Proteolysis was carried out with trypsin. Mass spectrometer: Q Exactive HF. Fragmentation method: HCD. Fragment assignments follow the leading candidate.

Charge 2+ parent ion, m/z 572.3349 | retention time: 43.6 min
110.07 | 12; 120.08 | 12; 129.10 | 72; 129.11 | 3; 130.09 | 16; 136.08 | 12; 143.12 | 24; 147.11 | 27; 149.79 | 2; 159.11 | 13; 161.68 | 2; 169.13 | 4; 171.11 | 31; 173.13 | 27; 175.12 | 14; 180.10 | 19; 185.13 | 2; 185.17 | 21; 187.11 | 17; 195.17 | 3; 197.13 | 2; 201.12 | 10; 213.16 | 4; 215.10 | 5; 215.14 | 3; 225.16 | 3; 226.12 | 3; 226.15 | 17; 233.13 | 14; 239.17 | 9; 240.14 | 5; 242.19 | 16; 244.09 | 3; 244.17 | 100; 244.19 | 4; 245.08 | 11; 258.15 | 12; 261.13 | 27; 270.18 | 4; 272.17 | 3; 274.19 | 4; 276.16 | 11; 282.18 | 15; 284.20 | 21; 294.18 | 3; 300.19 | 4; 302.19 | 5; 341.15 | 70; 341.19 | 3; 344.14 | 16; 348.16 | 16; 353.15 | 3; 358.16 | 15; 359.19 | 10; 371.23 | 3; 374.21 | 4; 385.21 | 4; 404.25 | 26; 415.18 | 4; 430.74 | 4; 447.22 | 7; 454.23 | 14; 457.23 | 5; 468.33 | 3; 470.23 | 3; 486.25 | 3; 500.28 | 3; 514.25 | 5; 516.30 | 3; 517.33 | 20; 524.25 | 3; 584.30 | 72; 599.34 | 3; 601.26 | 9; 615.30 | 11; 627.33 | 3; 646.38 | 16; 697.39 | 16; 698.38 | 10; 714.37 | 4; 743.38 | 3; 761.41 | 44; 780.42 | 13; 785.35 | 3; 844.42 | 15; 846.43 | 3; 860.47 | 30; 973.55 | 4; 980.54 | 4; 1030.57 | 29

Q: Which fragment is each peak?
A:
ion	m/z
y1-H2O	129.10
y1-NH3	130.09
a2	143.12
y1	147.11
b2	171.11
y2-H2O	258.15
internal GLV	270.18
y2	276.16
b3	284.20
internal VDE	344.14
internal GLVD	385.21
y3	404.25
y7++	430.74
internal LVDE	457.23
y4	517.33
a6	599.34
b6	627.33
y5	646.38
y6-H2O	743.38
y6	761.41
y7	860.47
y8	973.55
b9-NH3	980.54
y9	1030.57

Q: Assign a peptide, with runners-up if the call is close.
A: IGLVDELKEK
Est. probability: 99%

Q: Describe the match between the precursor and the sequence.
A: m/z (calc) = 572.3346; error = +0.5 ppm.